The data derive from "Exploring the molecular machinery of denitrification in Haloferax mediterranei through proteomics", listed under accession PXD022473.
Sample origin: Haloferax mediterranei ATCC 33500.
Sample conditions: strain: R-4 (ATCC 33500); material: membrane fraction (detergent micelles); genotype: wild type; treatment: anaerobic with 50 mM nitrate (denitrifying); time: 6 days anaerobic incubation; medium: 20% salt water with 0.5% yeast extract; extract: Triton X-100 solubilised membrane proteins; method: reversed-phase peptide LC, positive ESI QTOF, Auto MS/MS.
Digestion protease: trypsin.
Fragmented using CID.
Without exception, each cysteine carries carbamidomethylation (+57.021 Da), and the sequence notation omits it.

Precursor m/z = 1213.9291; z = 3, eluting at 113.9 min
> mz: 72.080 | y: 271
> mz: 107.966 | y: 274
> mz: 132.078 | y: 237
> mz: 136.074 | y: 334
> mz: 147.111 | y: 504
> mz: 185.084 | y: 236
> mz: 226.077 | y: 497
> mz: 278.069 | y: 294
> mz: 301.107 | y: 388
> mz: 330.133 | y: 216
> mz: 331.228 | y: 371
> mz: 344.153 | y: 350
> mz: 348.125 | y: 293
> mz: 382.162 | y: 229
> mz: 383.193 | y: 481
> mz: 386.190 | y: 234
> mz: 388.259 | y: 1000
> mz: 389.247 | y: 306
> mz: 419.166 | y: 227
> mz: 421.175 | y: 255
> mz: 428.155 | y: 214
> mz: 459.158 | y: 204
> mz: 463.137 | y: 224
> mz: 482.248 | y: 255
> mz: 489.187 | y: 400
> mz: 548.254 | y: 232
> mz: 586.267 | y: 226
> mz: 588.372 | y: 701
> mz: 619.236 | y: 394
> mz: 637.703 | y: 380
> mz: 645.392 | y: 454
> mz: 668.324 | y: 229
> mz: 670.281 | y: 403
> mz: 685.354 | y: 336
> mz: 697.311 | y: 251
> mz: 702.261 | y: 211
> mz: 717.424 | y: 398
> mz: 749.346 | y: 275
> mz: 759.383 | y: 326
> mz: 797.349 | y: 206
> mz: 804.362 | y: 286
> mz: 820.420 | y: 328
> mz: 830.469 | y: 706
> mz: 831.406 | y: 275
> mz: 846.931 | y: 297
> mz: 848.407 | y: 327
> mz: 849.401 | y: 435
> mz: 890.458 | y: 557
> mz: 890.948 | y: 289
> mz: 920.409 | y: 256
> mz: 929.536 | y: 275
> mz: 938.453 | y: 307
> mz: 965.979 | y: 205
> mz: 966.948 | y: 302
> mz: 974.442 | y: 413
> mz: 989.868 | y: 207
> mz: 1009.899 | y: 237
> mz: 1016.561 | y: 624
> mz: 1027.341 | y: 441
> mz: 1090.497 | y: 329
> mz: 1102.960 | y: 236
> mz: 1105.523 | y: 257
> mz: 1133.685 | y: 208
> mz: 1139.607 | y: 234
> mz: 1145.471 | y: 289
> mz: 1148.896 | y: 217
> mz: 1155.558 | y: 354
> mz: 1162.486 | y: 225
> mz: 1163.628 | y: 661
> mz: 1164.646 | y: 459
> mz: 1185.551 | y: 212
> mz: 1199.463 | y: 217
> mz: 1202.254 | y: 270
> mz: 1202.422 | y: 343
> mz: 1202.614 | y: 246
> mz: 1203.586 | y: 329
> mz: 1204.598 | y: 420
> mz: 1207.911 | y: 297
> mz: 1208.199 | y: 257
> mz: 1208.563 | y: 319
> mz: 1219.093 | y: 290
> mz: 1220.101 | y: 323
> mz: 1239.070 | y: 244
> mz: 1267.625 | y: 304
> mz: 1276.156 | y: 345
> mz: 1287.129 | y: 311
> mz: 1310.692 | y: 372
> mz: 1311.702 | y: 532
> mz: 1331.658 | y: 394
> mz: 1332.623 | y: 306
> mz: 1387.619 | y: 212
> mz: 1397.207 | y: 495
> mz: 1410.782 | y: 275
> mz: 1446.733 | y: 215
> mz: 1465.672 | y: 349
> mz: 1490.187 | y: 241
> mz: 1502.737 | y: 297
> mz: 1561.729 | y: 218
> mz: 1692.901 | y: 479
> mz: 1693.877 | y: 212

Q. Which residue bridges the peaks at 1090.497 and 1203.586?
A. The spacing comes out at 113.089. That corresponds to leucine or isoleucine (L/I), residue mass 113.084.

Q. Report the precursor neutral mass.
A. 3638.765 Da, from (m/z − 1.00728) × 3.

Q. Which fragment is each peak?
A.
147.11 y(1) +K
331.23 y(3) +AL
388.26 y(4) +G
588.37 y(6) +SL
645.39 y(7) +G
830.47 y(9) +NA
929.54 y(10) +V
1016.56 y(11) +S
1163.63 y(12) +F
1310.69 y(13) +F
1692.90 y(17)
846.93 y(17)^2
890.46 y(18)^2 +S
1219.09 y(24)^2
1502.74 y(29)^2
749.35 b(7)
848.41 b(8) +V
1090.50 b(10) +NQ
1203.59 b(11) +I
1331.66 b(12) +Q
1561.73 b(14) +TE
348.13 b(3)-NH3
619.24 b(6)-NH3
1207.91 precursor-H2O^3
344.15 int NSAA
72.08 V immonium
136.07 Y immonium
1204.60 b(11)+i
1311.70 y(13)+i

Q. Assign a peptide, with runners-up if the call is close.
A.
1. YNSAAELVNQIQTEGQNSPADVFFSVNAGSLGALK: very high

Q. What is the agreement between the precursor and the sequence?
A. The m/z calculates to 1213.9357, so the error is -5.4 ppm.